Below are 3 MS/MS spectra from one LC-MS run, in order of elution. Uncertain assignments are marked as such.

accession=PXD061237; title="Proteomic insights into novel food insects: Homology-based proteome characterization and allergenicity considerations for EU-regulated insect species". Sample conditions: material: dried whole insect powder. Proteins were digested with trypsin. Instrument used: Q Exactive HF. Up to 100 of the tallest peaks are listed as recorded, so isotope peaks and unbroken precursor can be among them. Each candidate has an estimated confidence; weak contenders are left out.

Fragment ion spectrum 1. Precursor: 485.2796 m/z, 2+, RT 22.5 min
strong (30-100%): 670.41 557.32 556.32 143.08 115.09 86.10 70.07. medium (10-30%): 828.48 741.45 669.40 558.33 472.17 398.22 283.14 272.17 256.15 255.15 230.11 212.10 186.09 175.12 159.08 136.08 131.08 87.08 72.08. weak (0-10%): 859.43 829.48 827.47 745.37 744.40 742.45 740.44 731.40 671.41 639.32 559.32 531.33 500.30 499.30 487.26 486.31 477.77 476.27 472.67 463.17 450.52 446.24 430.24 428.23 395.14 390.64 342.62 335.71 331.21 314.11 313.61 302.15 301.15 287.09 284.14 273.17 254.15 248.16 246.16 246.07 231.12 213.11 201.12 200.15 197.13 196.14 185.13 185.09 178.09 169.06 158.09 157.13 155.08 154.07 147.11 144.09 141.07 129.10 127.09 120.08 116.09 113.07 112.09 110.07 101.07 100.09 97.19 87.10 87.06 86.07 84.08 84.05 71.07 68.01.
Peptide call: AASAIGNIPR
Conf.: 0.99
Modifications: none
Observed mass: 968.545 Da
Specificity: one end was not made by the enzyme
Labelled peaks: 70.07 [immonium P], 71.07 [immonium P 13C], 86.10 [immonium L/I], 87.06 [immonium N], 87.10 [immonium L/I 13C], 112.09 [immonium R-NH3], 115.09 [a2], 116.09 [a2 13C], 131.08 [AS-CO internal], 141.07 [AS-H2O internal], 143.08 [b2], 144.09 [b2 13C], 157.13 [AI-CO internal], 158.09 [y1-NH3], 159.08 [AS internal], 175.12 [y1], 185.13 [AI internal], 212.10 [b3-H2O], 213.11 [b3-H2O 13C], 230.11 [b3], 231.12 [b3 13C], 255.15 [y2-NH3], 272.17 [y2], 273.17 [y2 13C], 283.14 [b4-H2O], 284.14 [b4-H2O 13C], 301.15 [b4], 302.15 [b4 13C], 476.27 [precursor-H2O²⁺], 499.30 [y4], 556.32 [y5], 669.40 [y6], 740.44 [y7], 827.47 [y8]

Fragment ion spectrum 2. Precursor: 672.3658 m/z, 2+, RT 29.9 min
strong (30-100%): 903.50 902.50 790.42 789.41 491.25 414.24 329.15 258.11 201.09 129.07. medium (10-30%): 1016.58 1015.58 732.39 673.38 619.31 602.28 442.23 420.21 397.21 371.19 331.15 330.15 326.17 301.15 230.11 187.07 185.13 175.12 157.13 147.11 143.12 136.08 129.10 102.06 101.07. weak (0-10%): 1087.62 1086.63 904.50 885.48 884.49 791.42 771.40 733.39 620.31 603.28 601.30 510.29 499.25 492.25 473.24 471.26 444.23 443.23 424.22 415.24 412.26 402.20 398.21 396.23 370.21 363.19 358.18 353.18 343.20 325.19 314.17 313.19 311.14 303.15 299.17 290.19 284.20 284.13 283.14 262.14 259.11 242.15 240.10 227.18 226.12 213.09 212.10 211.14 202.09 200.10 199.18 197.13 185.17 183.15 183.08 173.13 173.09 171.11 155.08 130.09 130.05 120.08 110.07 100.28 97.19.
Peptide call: AGEAIIGLQAGTN(deam)K
Conf.: 0.99
Modifications: deamidation on N13
Observed mass: 1342.717 Da
Labelled peaks: 101.07 [a2], 102.06 [immonium E], 129.07 [b2], 129.10 [y1-H2O], 130.09 [y1-NH3], 143.12 [IG-CO internal], 147.11 [y1], 157.13 [AI-CO internal], 171.11 [IG internal], 173.09 [EA-CO internal], 183.08 [EA-H2O internal], 185.13 [AI internal], 187.07 [GE internal], 199.18 [II-CO internal], 200.10 [QA internal], 201.09 [EA internal], 202.09 [EA internal 13C], 227.18 [II internal], 230.11 [a3], 240.10 [b3-H2O], 242.15 [LQ internal], 258.11 [b3], 259.11 [b3 13C], 262.14 [y2], 284.20 [IIG internal], 299.17 [GLQ internal], 301.15 [a4], 311.14 [b4-H2O], 313.19 [LQA internal], 314.17 [EAI internal], 329.15 [b4], 330.15 [b4 13C], 363.19 [y3], 370.21 [GLQA internal], 371.19 [GEAI internal], 402.20 [y4-H2O], 412.26 [IGLQ internal], 414.24 [a5], 415.24 [a5 13C], 420.21 [y4], 424.22 [b5-H2O], 442.23 [b5], 443.23 [b5 13C], 473.24 [y5-H2O], 491.25 [y5], 492.25 [y5 13C], 601.30 [y6-H2O], 602.28 [y6-NH3], 603.28 [y6-NH3 13C], 619.31 [y6], 620.31 [y6 13C], 732.39 [y7], 733.39 [y7 13C], 771.40 [y8-H2O], 789.41 [y8], 790.42 [y8 13C], 791.42 [y8 13C2], 884.49 [y9-H2O], 885.48 [y9-H2O 13C], 902.50 [y9], 903.50 [y9 13C], 904.50 [y9 13C2], 1015.58 [y10], 1016.58 [y10 13C], 1086.63 [y11], 1087.62 [y11 13C]

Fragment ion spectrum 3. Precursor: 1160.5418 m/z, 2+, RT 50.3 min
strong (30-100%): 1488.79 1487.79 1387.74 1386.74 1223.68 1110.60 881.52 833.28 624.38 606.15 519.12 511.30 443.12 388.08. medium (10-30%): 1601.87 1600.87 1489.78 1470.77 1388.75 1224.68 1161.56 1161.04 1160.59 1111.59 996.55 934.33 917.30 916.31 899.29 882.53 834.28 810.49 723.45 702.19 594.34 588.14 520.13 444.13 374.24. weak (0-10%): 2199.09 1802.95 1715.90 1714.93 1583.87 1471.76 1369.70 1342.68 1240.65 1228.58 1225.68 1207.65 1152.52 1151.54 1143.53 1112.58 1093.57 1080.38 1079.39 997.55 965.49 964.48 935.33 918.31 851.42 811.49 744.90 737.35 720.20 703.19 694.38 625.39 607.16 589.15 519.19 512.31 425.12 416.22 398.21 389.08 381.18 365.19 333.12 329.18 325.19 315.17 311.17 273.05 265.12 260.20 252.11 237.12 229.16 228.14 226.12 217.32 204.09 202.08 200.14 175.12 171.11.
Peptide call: C(pyrocam)EDMSNLTYLNDASVLHNLK
Conf.: 0.75
Observed mass: 2319.069 Da
Labelled peaks: 200.14 [NL-CO internal], 202.08 [SN internal], 228.14 [NL internal], 237.12 [TY-CO internal], 252.11 [HN internal], 260.20 [y2], 265.12 [TY internal], 273.05 [b2], 311.17 [NLT-H2O internal], 315.17 [SNL internal], 329.18 [NLT internal], 333.12 [MSN internal], 365.19 [LHN internal], 374.24 [y3], 388.08 [b3], 389.08 [b3 13C], 416.22 [SNLT internal], 511.30 [y4], 512.31 [y4 13C], 519.12 [b4], 520.13 [b4 13C], 588.14 [b5-H2O], 589.15 [b5-H2O 13C], 606.15 [b5], 607.16 [b5 13C], 624.38 [y5], 625.39 [y5 13C], 702.19 [b6-H2O], 703.19 [b6-H2O 13C], 720.20 [b6], 723.45 [y6], 810.49 [y7], 811.49 [y7 13C], 833.28 [b7], 834.28 [b7 13C], 881.52 [y8], 882.53 [y8 13C], 916.31 [b8-H2O], 917.30 [b8-NH3], 918.31 [b8-NH3 13C], 934.33 [b8], 996.55 [y9], 997.55 [y9 13C], 1079.39 [b9-H2O], 1080.38 [b9-H2O 13C], 1093.57 [y10-NH3], 1110.60 [y10], 1111.59 [y10 13C], 1151.54 [precursor-H2O²⁺], 1223.68 [y11], 1224.68 [y11 13C], 1225.68 [y11 13C2], 1369.70 [y12-NH3], 1386.74 [y12], 1387.74 [y12 13C], 1388.75 [y12 13C2], 1470.77 [y13-NH3], 1487.79 [y13], 1488.79 [y13 13C], 1600.87 [y14], 1601.87 [y14 13C], 1714.93 [y15]